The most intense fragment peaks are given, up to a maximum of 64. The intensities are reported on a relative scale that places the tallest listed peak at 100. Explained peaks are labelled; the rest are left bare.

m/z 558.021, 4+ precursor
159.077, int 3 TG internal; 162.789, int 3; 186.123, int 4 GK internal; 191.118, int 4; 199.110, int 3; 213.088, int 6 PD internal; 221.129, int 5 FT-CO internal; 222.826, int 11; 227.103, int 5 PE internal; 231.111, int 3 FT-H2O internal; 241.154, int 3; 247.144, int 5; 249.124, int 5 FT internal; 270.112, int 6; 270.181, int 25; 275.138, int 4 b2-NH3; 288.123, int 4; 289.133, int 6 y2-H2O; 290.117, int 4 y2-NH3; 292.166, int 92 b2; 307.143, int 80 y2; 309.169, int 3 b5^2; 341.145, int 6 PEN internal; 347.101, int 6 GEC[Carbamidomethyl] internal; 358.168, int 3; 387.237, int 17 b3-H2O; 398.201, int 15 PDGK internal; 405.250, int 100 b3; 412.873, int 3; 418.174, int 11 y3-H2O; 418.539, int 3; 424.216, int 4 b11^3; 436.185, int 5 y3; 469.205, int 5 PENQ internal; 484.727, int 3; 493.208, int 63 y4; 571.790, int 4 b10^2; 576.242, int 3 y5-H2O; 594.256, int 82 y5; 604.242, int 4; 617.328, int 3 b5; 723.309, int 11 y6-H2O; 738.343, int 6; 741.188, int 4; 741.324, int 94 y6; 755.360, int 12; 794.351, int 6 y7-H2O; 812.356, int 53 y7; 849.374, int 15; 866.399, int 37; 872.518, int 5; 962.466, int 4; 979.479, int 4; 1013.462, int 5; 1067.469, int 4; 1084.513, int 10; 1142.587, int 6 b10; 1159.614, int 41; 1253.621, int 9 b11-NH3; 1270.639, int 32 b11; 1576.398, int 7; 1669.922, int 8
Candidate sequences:
1) YKIPDGKPENQFAFTGEC[Carbamidomethyl]K	99%
PTMs: carbamidomethylation on C18
Formula: C100H149N25O31S
Calculated monoisotopic mass: 2228.0572 Da
Intensity explained: 76%
Bond coverage: 11 of 18
Protein match: Inorganic pyrophosphatase (BJF96_g1998, A0A2J8CCJ2)
Taxon: Verticillium dahliae
Precursor neutral mass: 2228.055 Da
Termini: one end was not made by the enzyme
Residues the ladder does not order: Y1-K2, P4-D5, G6-N10, C18-K19

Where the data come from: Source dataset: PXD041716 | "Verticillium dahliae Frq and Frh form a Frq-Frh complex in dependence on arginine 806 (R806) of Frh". Source species: Verticillium dahliae JR2. Recorded for this sample: strain: JR2; material: mycelium; medium: simulated xylem medium; time: 2 days; extract: GFP pull-down eluate. Proteolysis was carried out with trypsin. Acquired on Q Exactive HF. The software merged each recognised isotope cluster into one peak at charge 1.